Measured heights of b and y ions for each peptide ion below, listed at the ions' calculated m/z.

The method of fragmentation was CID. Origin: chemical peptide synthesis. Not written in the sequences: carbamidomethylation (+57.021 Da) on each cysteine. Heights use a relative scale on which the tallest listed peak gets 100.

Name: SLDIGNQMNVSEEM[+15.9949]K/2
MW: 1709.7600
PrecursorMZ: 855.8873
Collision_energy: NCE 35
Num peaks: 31
294.148 5 y2
316.150 15 b3
423.191 10 y3
426.692 1 y7^2
429.234 7 b4
486.256 5 b5
492.212 1 y8^2
552.233 19 y4
556.242 2 y9^2
600.299 5 b6
613.263 3 y10^2
639.265 100 y5
641.774 9 y11^2
698.316 47 y12^2
728.357 15 b7
738.334 24 y6
755.829 34 y13^2
812.371 7 y14^2
859.398 1 b8
973.441 12 b9
983.417 42 y8
1072.509 53 b10
1111.476 19 y9
1159.541 10 b11
1225.519 21 y10
1282.540 74 y11
1288.584 8 b12
1395.624 4 y12
1417.626 4 b13
1510.651 4 y13
1564.662 5 b14

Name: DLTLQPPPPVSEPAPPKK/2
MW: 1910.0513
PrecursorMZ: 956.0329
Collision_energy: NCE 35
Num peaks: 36
275.208 1 y2
330.166 4 b3
372.261 1 y3
443.250 3 b4
469.313 3 y4
525.303 1 y10^2
540.350 1 y5
571.309 5 b5
573.830 9 y11^2
622.356 6 y12^2
637.403 3 y6
668.361 2 b6
670.882 57 y13^2
734.912 2 y14^2
765.414 1 b7
766.446 1 y7
791.454 1 y15^2
841.977 3 y16^2
853.478 2 y8
862.467 1 b8
882.980 1 b17^2
898.519 5 y17^2
1049.599 1 y10
1058.588 1 b10
1145.620 1 b11
1146.652 5 y11
1243.704 12 y12
1274.663 1 b12
1340.757 100 y13
1371.715 1 b13
1442.753 2 b14
1468.816 2 y14
1539.805 1 b15
1581.900 1 y15
1636.858 1 b16
1764.953 1 b17

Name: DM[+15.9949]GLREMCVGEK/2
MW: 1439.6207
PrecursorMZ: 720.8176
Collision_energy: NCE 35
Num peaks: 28
263.070 1 b2
276.155 1 y2
320.091 1 b3
333.177 8 y3
359.663 1 b6^2
362.162 1 y6^2
425.183 1 b7^2
432.245 4 y4
433.175 1 b4
505.199 2 b8^2
554.733 1 b9^2
561.276 1 y9^2
583.244 1 b10^2
589.786 5 y10^2
592.276 4 y5
647.765 1 b11^2
663.304 100 y11^2
723.316 1 y6
849.359 4 b7
852.359 3 y7
1008.460 2 y8
1009.390 4 b8
1108.458 10 b9
1121.544 1 y9
1165.480 3 b10
1178.566 1 y10
1294.522 10 b11
1325.601 1 y11

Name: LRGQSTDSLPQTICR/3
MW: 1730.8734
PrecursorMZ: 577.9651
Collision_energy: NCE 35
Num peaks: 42
175.119 1 y1
224.620 1 y3^2
228.140 1 b4^2
270.192 1 b2
271.656 1 b5^2
275.144 1 y4^2
322.180 1 b6^2
327.214 1 b3
335.150 5 y2
339.174 1 y5^2
379.693 3 b7^2
387.700 100 y6^2
423.209 5 b8^2
444.242 4 y7^2
448.234 7 y3
455.272 4 b4
479.751 48 b9^2
487.758 1 y8^2
528.278 3 b10^2
542.305 2 b5
545.271 1 y9^2
549.281 9 y4
592.307 4 b11^2
595.795 1 y10^2
639.311 1 y11^2
642.831 7 b12^2
643.352 7 b6
677.340 3 y5
699.373 5 b13^2
703.341 6 y12^2
731.851 1 y13^2
758.379 4 b7
774.393 92 y6
779.388 4 b14^2
809.902 1 y14^2
845.411 8 b8
887.477 1 y7
958.495 45 b9
974.509 1 y8
1055.548 1 b10
1089.536 1 y9
1183.607 1 b11

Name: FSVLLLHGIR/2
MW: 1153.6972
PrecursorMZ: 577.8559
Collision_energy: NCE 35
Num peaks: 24
175.119 6 y1
235.108 5 b2
288.203 6 y2
298.187 3 y5^2
334.176 12 b3
345.224 48 y3
354.729 6 y6^2
411.271 26 y7^2
434.258 1 b8^2
447.260 14 b4
460.806 51 y8^2
482.283 93 y4
490.800 1 b9^2
504.322 27 y9^2
560.344 21 b5
595.367 100 y5
673.428 8 b6
708.452 91 y6
810.487 34 b7
821.536 53 y7
867.509 7 b8
920.604 13 y8
980.593 16 b9
1007.636 2 y9

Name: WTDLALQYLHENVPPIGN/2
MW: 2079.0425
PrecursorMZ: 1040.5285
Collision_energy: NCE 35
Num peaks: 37
400.219 2 y4
403.161 1 b3
488.746 1 y9^2
497.272 55 y5
516.245 1 b4
545.288 1 y10^2
587.282 1 b5
596.340 1 y6
621.319 1 b10^2
690.849 1 y12^2
700.366 1 b6
710.383 1 y7
747.391 1 y13^2
782.910 1 y14^2
792.396 1 b13^2
828.425 1 b7
839.426 1 y8
839.452 1 y15^2
840.923 2 b14^2
889.449 3 b15^2
896.965 2 y16^2
947.489 3 y17^2
976.485 3 y9
991.488 1 b8
1089.569 1 y10
1104.572 1 b9
1241.631 1 b10
1252.632 2 y11
1370.674 1 b11
1380.691 1 y12
1484.717 3 b12
1493.775 1 y13
1564.812 1 y14
1583.785 100 b13
1677.896 1 y15
1680.838 1 b14
1890.975 1 b16